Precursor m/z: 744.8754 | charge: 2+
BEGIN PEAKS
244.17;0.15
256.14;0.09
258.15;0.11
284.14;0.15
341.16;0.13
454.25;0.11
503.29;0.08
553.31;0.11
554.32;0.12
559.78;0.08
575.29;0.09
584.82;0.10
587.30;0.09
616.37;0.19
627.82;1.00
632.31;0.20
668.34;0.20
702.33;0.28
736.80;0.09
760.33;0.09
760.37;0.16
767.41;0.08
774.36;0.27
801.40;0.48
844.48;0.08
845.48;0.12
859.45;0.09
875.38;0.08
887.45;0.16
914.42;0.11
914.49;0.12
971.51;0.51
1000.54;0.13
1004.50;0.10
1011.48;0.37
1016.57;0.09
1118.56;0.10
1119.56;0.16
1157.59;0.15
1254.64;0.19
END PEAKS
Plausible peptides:
  AYPWGIVDVEDPK (almost certain, 99%)
Theoretical neutral mass: 1487.7296 Da
Share of listed intensity explained: 54%
Neutral mass: 1487.736 Da
Marked peaks: 244.17 y2, 256.14 int PW-CO, 284.14 int PW, 341.16 int PWG, 454.25 int PWGI, 553.31 int PWGIV, 587.30 y5, 627.82 y11++, 668.34 int PWGIVD, 702.33 y6, 801.40 y7, 914.49 y8, 971.51 y9, 1157.59 y10, 1254.64 y11

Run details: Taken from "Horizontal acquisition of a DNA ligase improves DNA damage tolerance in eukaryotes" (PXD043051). This one is from Adineta vaga. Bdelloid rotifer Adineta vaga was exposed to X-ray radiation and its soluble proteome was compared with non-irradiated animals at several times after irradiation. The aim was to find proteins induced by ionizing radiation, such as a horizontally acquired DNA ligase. Conditions of this sample: material: whole animal soluble protein extract. Digestion: trypsin. For these measurements the instrument was timsTOF Pro.